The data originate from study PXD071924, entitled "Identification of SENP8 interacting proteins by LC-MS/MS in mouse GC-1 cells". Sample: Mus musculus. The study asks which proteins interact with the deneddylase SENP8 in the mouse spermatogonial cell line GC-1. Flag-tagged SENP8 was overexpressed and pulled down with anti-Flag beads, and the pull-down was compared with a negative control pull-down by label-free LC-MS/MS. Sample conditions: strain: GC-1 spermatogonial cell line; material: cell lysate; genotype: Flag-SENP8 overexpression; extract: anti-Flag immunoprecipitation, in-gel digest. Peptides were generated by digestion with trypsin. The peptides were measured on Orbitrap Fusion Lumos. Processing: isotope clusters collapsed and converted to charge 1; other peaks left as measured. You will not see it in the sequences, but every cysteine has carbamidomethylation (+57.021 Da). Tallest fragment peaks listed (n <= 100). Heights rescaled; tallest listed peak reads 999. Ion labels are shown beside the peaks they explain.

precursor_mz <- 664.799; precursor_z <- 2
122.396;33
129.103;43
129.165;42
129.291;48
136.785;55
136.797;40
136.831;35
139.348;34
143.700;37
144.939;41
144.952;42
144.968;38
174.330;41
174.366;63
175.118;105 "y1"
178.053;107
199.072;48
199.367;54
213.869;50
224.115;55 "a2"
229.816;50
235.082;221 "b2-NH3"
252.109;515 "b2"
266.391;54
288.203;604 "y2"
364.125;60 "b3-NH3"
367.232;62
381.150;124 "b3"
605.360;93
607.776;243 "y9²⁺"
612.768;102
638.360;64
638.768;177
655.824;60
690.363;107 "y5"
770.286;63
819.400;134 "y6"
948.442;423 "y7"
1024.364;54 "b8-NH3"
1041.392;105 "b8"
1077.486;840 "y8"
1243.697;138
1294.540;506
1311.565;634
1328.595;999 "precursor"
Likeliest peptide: NHEEEMK[+27.9949]DLR
Confidence in the match: probable
Lower-ranked matches: none
Modifications: formylation on K7 | Formula: C53H85N17O21S | Theoretical neutral mass: 1327.5827 Da | Backbone bonds with an ion: 7 of 9 | Protein match: Keratin, type I cytoskeletal 10 (KRT10, P13645) | Position in protein: 286-295 | Measured neutral mass: 1327.583 Da | Residues the ladder does not order: M6-D8